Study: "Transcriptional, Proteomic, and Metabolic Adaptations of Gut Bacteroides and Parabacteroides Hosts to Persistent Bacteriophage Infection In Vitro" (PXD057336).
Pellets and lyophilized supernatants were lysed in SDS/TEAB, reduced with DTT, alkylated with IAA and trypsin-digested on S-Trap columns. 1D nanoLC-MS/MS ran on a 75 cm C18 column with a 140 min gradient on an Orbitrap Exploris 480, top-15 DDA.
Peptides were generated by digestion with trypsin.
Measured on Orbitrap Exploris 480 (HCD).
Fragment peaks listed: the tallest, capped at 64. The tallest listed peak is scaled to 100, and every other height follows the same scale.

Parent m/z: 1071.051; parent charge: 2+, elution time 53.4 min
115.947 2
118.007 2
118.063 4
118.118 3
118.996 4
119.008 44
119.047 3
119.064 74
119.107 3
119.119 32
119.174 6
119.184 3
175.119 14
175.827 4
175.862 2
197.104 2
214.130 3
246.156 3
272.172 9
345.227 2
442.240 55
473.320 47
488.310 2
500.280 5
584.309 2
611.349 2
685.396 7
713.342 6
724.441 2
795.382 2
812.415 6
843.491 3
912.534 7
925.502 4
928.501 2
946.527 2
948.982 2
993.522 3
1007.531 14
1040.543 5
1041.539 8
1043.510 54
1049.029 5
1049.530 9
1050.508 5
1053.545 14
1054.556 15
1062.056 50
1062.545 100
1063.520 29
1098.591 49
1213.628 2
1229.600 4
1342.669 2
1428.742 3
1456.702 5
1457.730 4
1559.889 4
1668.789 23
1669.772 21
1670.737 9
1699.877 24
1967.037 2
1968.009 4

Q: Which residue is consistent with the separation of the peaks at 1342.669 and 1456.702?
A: With a residue mass of 114.043, asparagine (N) matches the gap of 114.033.

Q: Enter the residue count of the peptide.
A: 20 amino acid residues.

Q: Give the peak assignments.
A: 175.12 y1 +R, 246.16 y2 +A, 345.23 y3 +V, 473.32 y4 +K, 685.40 y6 +PD, 912.53 y8 +LN, 1098.59 y10 +GE, 1213.63 y11 +D, 1699.88 y16, 214.13 b2 +GR, 442.24 b4 +LD, 928.50 b9, 1043.51 b10 +D, 1342.67 b13 +GEL, 1456.70 b14 +N, 1668.79 b16 +PD, 197.10 b2-NH3, 1062.06 p-H2O 2+, 1062.55 p-NH3 2+

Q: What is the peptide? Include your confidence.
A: {"GRLDGTLSQDGELNPDKVAR": "very high, 99%"}

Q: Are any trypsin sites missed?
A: The chain stayed uncut after R2 and K17, which makes 2.

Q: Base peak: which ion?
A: m/z: 1062.545 | Ion: p-NH3 2+ | Description: the whole peptide after loss of ammonia